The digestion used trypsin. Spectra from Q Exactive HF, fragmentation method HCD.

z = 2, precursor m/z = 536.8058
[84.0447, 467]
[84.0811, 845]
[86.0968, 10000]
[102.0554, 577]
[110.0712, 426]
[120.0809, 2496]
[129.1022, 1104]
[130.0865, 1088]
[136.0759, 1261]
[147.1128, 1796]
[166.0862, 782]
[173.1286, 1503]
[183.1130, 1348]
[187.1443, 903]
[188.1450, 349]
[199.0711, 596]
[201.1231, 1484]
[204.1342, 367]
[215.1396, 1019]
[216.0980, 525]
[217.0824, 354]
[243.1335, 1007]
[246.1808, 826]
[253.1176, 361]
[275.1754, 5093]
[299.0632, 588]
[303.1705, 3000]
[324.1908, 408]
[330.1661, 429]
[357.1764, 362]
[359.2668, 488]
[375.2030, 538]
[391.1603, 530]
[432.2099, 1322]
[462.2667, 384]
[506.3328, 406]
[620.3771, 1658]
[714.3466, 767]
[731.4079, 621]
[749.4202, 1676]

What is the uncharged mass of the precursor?
The expression (m/z − 1.00728) × 2 evaluates to 1071.597 Da.

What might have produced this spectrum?
[Gln->pyro-Glu]-QVLENFLVK (very high, 99%)

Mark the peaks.
mz,ion
84.04,a1
84.08,immonium K-17
86.10,immonium L/I
102.06,immonium E
120.08,immonium F
129.10,y1-18
130.09,y1-17
147.11,y1
183.11,a2
215.14,internal-LE-28
243.13,internal-LE
246.18,y2
324.19,b3
357.18,internal-LEN
359.27,y3
375.20,internal-NFL
391.16,internal-ENF
506.33,y4
620.38,y5
714.35,b6
731.41,y6-18
749.42,y6

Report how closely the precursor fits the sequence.
Computed m/z 536.8055, giving +0.6 ppm error.